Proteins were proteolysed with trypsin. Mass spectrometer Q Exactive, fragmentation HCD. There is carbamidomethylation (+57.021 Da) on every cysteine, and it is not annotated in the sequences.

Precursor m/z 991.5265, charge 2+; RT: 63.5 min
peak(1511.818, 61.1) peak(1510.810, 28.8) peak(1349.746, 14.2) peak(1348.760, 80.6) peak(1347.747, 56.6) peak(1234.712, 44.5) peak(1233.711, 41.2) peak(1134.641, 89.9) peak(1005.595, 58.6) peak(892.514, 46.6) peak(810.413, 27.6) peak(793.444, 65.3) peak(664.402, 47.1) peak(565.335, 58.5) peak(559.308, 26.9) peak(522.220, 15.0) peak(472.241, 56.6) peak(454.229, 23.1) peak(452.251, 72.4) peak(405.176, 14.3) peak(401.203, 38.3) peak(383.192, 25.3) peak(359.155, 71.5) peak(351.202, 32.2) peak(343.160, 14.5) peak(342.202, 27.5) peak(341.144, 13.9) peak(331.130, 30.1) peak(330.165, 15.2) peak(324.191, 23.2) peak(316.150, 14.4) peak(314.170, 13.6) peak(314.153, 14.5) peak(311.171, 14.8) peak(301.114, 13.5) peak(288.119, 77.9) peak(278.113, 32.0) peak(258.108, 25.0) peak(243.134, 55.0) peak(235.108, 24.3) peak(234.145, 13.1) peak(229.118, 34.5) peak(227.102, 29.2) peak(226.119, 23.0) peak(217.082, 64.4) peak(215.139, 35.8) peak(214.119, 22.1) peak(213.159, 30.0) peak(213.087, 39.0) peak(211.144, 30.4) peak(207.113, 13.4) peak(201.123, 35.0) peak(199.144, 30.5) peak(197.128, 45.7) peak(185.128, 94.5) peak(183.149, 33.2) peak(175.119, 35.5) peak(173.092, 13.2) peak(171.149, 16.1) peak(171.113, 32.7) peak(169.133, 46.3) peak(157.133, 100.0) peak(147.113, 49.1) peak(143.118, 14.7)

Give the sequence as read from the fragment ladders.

Precursor neutral mass is 1981.038 Da (m/z 991.5265, charge state 2+).

Beginning at water plus a proton (19.018), read the y ions from the C-terminus:
y1 147.113: +128.095 = K
y3 351.202: +204.089 = a gap consistent with F + G
y4 452.251: +101.049 = T
y5 565.335: +113.084 = L/I
y6 664.402: +99.067 = V
y7 793.444: +129.042 = E
y8 892.514: +99.070 = V
y9 1005.595: +113.081 = L/I
y10 1134.641: +129.046 = E
y11 1233.711: +99.070 = V
y12 1347.747: +114.036 = N
y13 1510.810: +163.063 = Y
From the last y ion to the intact peptide (MH+): 471.24 = a gap of unknown composition

b series, N-terminal residue first, counted from a proton (1.007):
b2 185.128: +184.121 = a gap consistent with A + L/I
b4 401.203: +216.075 = a gap consistent with D + T, or E + S
b5 472.241: +71.038 = A

Partial sequence: [184.121][216.075]AYNVELVEVLT[204.089]K. Read L as L or I.

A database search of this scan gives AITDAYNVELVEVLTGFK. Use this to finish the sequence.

AI accounts for the 184.121 gap (calc. 184.121).
TD accounts for the 216.075 gap (calc. 216.075).
GF accounts for the 204.089 gap (calc. 204.090).
The peptide's calculated mass is 1981.041 Da.

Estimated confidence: firm, 99%
Ion assignments: y1 147.113; a2 157.133; b2 185.128; internal-IT-H2O 197.128; internal-VE-CO 201.123; internal-AY-CO 207.113; internal-LV 213.159; internal-NV 214.119; internal-IT 215.139; internal-TD 217.082; internal-VE 229.118; internal-AY 235.108; internal-EL 243.134; internal-YN 278.113; internal-TDA 288.119; internal-VEL-H2O 324.191; internal-ITD 330.165; internal-VEL 342.202; internal-NVE 343.160; y3 351.202; b4-H2O 383.192; b4 401.203; y4 452.251; b5-H2O 454.229; b5 472.241; y10-NH3 2+ 559.308; y5 565.335; y6 664.402; y7 793.444; y8 892.514; y9 1005.595; y10 1134.641; y11 1233.711; y11 iso1 1234.712; y12 1347.747; y12 iso1 1348.760; y13 1510.810